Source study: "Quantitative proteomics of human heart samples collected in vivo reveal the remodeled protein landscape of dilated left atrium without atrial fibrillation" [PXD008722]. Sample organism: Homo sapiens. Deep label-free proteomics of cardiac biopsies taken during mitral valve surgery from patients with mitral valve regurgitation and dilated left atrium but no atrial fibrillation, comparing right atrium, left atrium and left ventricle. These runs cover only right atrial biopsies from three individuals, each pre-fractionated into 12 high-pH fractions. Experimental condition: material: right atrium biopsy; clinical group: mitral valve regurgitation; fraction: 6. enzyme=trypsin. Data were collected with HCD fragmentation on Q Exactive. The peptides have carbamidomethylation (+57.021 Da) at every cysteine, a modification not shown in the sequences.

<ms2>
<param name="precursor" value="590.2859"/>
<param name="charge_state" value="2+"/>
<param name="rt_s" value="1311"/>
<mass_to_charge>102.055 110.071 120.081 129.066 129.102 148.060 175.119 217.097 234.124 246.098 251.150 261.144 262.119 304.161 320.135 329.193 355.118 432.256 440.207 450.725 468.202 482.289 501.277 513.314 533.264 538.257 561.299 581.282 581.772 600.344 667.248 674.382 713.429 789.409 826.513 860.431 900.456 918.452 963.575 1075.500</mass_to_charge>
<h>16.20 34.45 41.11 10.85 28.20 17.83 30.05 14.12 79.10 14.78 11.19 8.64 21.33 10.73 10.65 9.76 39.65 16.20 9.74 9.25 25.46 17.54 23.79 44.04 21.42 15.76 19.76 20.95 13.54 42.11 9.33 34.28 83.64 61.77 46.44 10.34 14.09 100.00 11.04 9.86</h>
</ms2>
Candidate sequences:
1) NFEDLEKER, probability 0.99
Elemental formula: C50H78N14O19
Monoisotopic mass: 1178.5568 Da
Mass error: +0.4 ppm
Bonds covered: 8 of 8
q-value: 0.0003
Organism: Homo sapiens
Precursor neutral mass: 1178.557 Da
Labelled peaks:
  102.055 imm(E)
  120.081 imm(F)
  175.119 y1
  234.124 a2
  262.119 b2
  304.161 y2
  432.256 y3
  450.725 y7-H2O²⁺
  533.264 y8²⁺
  561.299 y4
  581.282 precursor-H2O²⁺
  581.772 precursor-NH3²⁺
  674.382 y5
  789.409 y6
  918.452 y7